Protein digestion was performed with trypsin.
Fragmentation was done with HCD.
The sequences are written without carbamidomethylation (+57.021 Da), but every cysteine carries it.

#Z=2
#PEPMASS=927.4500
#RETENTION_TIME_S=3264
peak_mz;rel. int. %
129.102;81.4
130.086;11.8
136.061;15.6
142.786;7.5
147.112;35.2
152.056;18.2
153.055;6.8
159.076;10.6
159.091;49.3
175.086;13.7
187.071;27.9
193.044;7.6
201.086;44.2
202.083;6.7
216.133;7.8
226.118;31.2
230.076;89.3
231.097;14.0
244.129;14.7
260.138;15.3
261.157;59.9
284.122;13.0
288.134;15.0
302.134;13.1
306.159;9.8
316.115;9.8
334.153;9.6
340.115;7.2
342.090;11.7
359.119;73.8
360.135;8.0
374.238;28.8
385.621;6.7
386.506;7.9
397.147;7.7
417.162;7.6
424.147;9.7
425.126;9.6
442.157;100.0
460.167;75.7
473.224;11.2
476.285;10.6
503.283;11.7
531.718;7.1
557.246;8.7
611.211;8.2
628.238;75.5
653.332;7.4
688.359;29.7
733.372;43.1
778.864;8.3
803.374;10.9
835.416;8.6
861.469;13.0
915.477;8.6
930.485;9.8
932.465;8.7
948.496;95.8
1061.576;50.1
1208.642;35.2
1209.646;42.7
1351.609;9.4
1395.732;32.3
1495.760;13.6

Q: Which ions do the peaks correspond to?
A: {"y1-H2O": 129.102, "y1-NH3": 130.086, "y1": 147.112, "imm W": 159.091, "internal AE": 201.086, "a2": 202.083, "internal SK": 216.133, "b2": 230.076, "internal ET": 231.097, "y2-NH3": 244.129, "internal TW-CO": 260.138, "y2": 261.157, "internal AET-H2O": 284.122, "internal TW": 288.134, "internal AET": 302.134, "internal WF-CO": 306.159, "internal WF": 334.153, "b3": 359.119, "y3": 374.238, "b4-H2O": 442.157, "b4": 460.167, "internal TEEL": 473.224, "internal FLSK": 476.285, "y4": 503.283, "b5-H2O": 628.238, "y6": 733.372, "y7": 861.469, "y8-H2O": 930.485, "y8": 948.496, "y9": 1061.576, "y10": 1208.642, "y10 13C": 1209.646, "b11": 1351.609, "y12": 1495.760}

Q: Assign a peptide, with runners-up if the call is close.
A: (+43.01)-DAETWFLSKTEELNK (0.99)